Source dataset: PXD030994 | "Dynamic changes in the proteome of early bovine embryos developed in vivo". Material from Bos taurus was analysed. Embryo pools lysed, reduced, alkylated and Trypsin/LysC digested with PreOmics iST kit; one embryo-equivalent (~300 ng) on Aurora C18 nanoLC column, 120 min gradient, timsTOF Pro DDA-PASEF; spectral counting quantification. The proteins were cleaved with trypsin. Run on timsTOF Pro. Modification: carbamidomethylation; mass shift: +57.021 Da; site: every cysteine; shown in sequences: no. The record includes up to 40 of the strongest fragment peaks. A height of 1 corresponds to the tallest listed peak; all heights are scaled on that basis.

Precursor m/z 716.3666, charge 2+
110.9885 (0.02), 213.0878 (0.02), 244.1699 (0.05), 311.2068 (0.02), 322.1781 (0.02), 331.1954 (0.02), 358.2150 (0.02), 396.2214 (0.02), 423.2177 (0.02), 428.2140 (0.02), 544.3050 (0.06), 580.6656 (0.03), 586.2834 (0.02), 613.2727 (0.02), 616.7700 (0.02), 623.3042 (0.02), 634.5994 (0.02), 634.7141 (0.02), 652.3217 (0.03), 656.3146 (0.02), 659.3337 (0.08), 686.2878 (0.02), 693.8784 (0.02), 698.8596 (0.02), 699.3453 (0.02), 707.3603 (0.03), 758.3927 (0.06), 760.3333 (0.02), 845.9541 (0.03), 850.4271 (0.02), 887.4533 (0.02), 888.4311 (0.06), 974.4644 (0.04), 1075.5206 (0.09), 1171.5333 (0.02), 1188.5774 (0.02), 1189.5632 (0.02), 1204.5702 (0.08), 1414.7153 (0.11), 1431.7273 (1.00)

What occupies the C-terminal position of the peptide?
K, that is, lysine.

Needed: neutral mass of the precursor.
Take the m/z, subtract 1.00728, multiply what remains by 2, and you get 1430.719 Da.

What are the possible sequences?
KVETSEVDVNSPK
Assignment confidence: high
Close rivals: -

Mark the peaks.
244.1699: y2 | 331.1954: y3 | 428.2140: y4-NH3 | 544.3050: y5 | 586.2834: b11-NH3^2 | 652.3217: y12^2 | 656.3146: b6-H2O | 659.3337: y6 | 707.3603: p-H2O^2 | 758.3927: y7 | 887.4533: y8 | 888.4311: b8 | 974.4644: y9 | 1075.5206: y10 | 1171.5333: b11-NH3 | 1188.5774: b11 | 1204.5702: y11 | 1431.7273: p

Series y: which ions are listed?
y2, y3, y5, y6, y7, y8, y9, y10, y11 and y12.

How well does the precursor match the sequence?
Compared with the calculated m/z (716.3699), the error amounts to -4.6 ppm.